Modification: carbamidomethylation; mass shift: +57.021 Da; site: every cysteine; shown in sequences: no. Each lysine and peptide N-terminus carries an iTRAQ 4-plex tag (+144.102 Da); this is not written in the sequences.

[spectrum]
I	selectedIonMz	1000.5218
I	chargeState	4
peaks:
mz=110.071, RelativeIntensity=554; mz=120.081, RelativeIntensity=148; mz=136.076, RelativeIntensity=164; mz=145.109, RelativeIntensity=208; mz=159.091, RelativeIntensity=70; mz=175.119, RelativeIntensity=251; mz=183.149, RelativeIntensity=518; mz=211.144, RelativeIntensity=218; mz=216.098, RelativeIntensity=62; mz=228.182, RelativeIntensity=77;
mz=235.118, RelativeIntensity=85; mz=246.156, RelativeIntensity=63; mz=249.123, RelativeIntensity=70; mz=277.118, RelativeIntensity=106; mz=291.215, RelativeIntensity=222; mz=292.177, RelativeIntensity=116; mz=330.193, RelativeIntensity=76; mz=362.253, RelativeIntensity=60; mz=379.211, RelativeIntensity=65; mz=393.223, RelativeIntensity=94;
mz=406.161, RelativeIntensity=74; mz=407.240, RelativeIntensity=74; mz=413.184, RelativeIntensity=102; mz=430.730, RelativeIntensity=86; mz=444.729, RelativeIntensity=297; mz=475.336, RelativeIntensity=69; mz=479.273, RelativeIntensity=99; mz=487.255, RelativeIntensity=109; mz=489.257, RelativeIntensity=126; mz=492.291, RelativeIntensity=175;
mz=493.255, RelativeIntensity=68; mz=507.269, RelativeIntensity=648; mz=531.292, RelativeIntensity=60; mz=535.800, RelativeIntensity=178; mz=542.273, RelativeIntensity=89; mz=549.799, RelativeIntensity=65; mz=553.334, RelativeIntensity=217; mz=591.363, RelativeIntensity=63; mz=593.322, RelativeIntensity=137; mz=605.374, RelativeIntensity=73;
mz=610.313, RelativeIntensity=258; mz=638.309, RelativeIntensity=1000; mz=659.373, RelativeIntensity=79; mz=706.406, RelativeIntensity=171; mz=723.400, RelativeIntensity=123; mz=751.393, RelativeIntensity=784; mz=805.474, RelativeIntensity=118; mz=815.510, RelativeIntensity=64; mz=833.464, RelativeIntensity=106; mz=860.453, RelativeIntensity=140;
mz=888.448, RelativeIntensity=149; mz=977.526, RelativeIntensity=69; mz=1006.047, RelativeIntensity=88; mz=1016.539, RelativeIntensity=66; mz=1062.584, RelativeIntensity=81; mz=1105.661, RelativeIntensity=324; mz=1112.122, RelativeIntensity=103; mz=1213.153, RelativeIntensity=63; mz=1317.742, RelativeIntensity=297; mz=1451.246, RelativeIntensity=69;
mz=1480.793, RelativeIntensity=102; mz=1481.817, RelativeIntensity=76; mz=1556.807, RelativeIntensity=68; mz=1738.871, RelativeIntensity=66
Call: FSQMLHPIFEEASDVIKEEYPDKNQVVFAR, 0.99
Modified residues: only the fixed ones | Monoisotopic mass: 3998.0613 Da | Explained intensity: 81% | Bonds covered: 21 of 29 | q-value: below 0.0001 | Taxon: Mus musculus | Order taken from the database: F9-A12, S13-D14, K17-E19, P21-D22, N24-Q25
Peak identities:
b4+: 638.309
b5+: 751.393
b3+: 507.269
imm. H: 110.071
internal-PI-CO: 183.149
y8+: 1105.661
y10+: 1317.742
b6++: 444.729
a4+: 610.313
y1+: 175.119
internal-PI: 211.144
y8++: 553.334
whole tag: 145.109
y4+: 492.291
imm. Y: 136.076
b6+: 888.448
imm. F: 120.081
a6+: 860.453
b3-H2O+: 489.257
a5+: 723.400
b1+: 292.177
internal-PIFE: 487.255
y7+: 833.464
internal-FE: 277.118
y16++: 1112.122
y11+: 1480.793
a3+: 479.273
y3+: 393.223
y14++: 1006.047
internal-HP: 235.118
y15++: 1062.584
y10++: 659.373
internal-FEE: 406.161
internal-FE-CO: 249.123
y22++: 1451.246
b7++: 493.255
b2+: 379.211
b8++: 549.799
y5+: 591.363
y2+: 246.156
y18++: 1213.153
internal-SQ: 216.098
internal-KEE: 531.292

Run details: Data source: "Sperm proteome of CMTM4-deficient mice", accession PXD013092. The sample was sourced from Mus musculus. Sample details: material: sperm; itraq mix: Cmtm4 knockout and wild type. Peptides were produced with trypsin as the protease. The instrument in this experiment was Q Exactive.